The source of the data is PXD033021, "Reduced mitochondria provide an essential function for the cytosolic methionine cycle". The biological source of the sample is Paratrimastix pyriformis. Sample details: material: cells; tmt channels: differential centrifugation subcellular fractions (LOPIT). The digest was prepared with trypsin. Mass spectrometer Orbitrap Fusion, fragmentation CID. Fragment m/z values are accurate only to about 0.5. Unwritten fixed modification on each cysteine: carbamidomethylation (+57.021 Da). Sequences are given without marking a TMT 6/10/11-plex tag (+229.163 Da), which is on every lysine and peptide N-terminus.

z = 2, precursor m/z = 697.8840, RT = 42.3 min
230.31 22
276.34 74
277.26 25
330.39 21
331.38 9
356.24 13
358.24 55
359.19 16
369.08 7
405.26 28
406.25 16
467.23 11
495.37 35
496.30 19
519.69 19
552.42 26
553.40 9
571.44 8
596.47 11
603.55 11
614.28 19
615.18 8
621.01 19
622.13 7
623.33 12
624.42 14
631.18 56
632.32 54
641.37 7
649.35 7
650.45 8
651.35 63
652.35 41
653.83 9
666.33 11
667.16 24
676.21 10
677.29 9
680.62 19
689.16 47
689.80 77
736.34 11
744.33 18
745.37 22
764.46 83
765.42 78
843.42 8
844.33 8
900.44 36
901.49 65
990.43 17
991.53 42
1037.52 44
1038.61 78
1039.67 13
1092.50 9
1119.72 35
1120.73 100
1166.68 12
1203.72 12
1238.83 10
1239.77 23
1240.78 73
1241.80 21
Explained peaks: 276.34 y2; 330.39 a1; 358.24 b1; 359.19 b1+i; 405.26 y3; 467.23 a2; 495.37 b2; 552.42 b3; 553.40 b3+i; 614.28 y5-NH3; 615.18 y5-NH3+i; 623.33 a4; 631.18 y5; 651.35 b4; 689.16 precursor-H2O(2+); 744.33 y6; 764.46 b5; 843.42 y7; 900.44 y8; 990.43 b7; 1037.52 y9; 1119.72 b8; 1203.72 b9-NH3
Candidates:
- QHGVIPEQ[Deamidated]TR, 95%
PTMs: deamidation on Q8
Mass error: +1.3 ppm
Intensity explained: 41%
Bonds covered: 7 of 9
Protein: Beta-alanine synthase (PAPYR_7641, A0ABQ8UCJ0)
Residues: 61-70
Protein's organism: Paratrimastix pyriformis
Precursor neutral mass: 1393.753 Da
Residues the ladder does not order: P6-E7, T9-R10